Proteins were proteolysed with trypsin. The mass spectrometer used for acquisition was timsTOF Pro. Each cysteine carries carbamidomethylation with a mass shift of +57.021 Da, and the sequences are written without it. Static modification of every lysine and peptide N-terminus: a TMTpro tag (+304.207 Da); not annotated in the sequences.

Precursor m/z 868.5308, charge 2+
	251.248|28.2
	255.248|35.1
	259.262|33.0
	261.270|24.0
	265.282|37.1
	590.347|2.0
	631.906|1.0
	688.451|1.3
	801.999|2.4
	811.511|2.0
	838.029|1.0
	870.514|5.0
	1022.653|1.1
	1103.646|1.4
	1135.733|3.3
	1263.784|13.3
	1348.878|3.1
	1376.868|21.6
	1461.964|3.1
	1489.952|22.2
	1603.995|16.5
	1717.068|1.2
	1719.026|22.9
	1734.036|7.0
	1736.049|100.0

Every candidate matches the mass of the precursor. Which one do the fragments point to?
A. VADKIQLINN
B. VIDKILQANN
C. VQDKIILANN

Final answer: A, VADKIQLINN.

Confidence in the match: 0.99
Explained peaks: 590.35 is b3+, 1022.65 is b4+, 1135.73 is b5+, 1263.78 is b6+, 1348.88 is a7+, 1376.87 is b7+, 1461.96 is a8+, 1489.95 is b8+, 1604.00 is b9+, 1736.05 is prec+